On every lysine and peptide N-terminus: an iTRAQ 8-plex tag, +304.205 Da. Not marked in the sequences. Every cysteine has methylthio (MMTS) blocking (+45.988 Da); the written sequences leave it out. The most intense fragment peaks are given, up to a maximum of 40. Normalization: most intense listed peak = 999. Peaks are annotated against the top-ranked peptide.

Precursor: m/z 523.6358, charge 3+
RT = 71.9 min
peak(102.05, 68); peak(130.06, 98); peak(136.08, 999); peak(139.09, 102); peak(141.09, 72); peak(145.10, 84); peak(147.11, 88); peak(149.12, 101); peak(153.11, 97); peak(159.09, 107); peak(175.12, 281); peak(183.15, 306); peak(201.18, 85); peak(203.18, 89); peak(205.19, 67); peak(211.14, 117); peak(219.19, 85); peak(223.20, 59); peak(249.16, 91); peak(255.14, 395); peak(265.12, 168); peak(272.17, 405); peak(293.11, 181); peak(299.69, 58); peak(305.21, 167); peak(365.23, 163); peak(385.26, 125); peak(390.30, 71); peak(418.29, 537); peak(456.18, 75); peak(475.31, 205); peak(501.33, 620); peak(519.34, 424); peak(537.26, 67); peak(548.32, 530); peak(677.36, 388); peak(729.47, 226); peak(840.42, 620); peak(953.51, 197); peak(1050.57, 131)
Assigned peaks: 175.12 [y1], 272.17 [y2], 385.26 [y3], 548.32 [y4], 677.36 [y5], 840.42 [y6], 953.51 [y7], 1050.57 [y8], 418.29 [b1], 519.34 [b2], 729.47 [b4], 255.14 [y2-NH3], 501.33 [b2-H2O], 390.30 [a1], 183.15 [int(PL-CO)], 211.14 [int(PL)], 265.12 [int(YE-CO)], 293.11 [int(YE)], 456.18 [int(YEY)], 102.05 [Imm-E], 136.08 [Imm-Y]
Call: LTPLYEYIPR
Match confidence: 0.99
Lower-ranked matches: none in contention
Molecular formula: C68[13C]7H117N16[15N]O19
Precursor mass error: -3.9 ppm
Explained intensity: 78%
Bonds covered: 9 of 9
Order not shown by the fragments: none

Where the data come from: Species of origin: Triticum aestivum. Recorded for this sample: strain: near-isogenic line pair qDSI.4B.1-8; material: flag leaf; time: 7 days after anthesis; fraction: 8. Digested with trypsin. These spectra were measured on Q Exactive HF.